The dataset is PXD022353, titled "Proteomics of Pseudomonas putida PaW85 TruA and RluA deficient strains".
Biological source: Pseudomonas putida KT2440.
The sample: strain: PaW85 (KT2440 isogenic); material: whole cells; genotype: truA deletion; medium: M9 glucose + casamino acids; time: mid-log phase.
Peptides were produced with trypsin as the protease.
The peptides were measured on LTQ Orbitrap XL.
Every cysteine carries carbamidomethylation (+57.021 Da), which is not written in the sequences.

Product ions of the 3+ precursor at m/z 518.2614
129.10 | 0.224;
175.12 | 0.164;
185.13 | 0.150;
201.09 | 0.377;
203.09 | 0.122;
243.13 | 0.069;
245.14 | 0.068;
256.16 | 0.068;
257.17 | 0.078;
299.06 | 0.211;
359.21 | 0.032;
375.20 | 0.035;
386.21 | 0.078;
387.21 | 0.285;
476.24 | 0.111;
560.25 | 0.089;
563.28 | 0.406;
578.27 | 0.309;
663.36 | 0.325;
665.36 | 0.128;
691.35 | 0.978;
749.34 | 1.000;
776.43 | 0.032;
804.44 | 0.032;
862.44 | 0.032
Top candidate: RNYGSLIGESTAER (secure)
Theoretical neutral mass: 1551.7641 Da; Intensity explained: 71%; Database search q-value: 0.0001; Protein: Cell shape-determining protein MreB (mreB, Q88PB7)
Assigned peaks: 175.12 y1 | 375.20 y3 | 476.24 y4 | 563.28 y5 | 749.34 y7 | 578.27 b5 | 691.35 b6 | 804.44 b7 | 560.25 b5-H2O | 663.36 a6 | 201.09 internal AE